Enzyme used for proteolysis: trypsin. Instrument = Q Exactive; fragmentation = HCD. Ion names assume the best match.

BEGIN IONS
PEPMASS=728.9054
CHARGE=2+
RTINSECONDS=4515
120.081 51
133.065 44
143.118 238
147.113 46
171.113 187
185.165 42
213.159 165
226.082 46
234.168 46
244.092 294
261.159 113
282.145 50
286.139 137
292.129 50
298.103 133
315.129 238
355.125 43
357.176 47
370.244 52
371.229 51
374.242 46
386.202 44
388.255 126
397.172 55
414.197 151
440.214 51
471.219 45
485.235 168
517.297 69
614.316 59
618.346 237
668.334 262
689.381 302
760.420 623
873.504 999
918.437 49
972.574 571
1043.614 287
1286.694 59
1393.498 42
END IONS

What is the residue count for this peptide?
Its length is 14 residues.

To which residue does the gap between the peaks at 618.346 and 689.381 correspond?
The difference is 71.035, which corresponds to alanine (A), residue mass 71.037.

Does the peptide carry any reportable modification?
No.

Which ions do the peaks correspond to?
* 873.504 = y8
* 760.420 = y7
* 972.574 = y9
* 689.381 = y6
* 244.092 = int. DQ
* 1043.614 = y10
* 315.129 = int. DQA
* 143.118 = a2
* 618.346 = y5
* 171.113 = b2
* 485.235 = b5
* 213.159 = int. VI
* 414.197 = b4
* 286.139 = b3
* 388.255 = y3
* 517.297 = y4
* 1286.694 = y12
* 397.172 = b4-NH3
* 370.244 = y3-H2O
* 371.229 = y3-NH3
* 357.176 = int. IDQ
* 147.113 = y1
* 386.202 = a4
* 185.165 = int. VI-CO

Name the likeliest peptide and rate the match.
GIDQAVIAATEQLK (confidence 99%)

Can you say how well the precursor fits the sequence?
Computed m/z 728.9039, giving +2.0 ppm error.

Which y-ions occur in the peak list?
y1, y3, y4, y5, y6, y7, y8, y9, y10 and y12.

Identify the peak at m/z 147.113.
m/z 147.113 is labelled y1, which refers to the last residue (K), charge 1+.

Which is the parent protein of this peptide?
Chaperonin GroEL (groEL, A0A2K8U353), residues 119 to 132.